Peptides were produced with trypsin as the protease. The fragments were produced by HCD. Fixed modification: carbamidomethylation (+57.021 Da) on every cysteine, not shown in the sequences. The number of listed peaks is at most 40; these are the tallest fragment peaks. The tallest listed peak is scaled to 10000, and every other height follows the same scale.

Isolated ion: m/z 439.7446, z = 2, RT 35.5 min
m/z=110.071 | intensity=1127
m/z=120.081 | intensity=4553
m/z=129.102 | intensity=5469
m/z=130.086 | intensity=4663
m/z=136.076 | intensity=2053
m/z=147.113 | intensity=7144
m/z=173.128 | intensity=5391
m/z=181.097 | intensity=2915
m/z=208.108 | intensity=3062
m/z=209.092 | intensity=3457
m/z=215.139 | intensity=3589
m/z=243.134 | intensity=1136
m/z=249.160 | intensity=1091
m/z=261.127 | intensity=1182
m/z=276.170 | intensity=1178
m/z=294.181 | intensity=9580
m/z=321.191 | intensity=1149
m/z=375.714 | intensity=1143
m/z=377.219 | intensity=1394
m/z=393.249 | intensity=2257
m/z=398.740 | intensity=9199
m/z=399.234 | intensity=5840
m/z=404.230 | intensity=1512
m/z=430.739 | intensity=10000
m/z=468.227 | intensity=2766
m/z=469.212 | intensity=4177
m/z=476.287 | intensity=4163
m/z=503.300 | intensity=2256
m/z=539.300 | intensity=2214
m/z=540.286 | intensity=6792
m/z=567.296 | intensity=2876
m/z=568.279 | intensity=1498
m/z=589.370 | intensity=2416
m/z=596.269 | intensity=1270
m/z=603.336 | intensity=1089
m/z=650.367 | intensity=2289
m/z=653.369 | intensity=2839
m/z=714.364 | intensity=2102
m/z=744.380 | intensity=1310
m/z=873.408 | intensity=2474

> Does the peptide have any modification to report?
Yes: oxidation on M4.

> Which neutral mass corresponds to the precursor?
Evaluating 2 × (m/z − 1.00728) gives 877.475 Da.

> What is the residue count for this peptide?
Its length is 7 residues.

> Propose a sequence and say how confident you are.
QPIM(+15.99)VFK (very strong)

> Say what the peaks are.
immonium F: 120.08
y1-H2O: 129.10
y1-NH3: 130.09
y1: 147.11
b2-H2O: 208.11
b2-NH3: 209.09
internal-IM(+15.99): 261.13
y2-H2O: 276.17
y2: 294.18
b3-H2O: 321.19
y6++: 375.71
y3: 393.25
prec-H2O++: 430.74
b4-H2O: 468.23
b4-NH3: 469.21
y4-CH4SO: 476.29
y4: 540.29
b5-H2O: 567.30
b5-NH3: 568.28
y5-CH4SO: 589.37
y5: 653.37
b6-H2O: 714.36

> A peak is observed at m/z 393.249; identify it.
m/z 393.249 is assigned as y3, that is, the last 3 residues (VFK), charge 1+.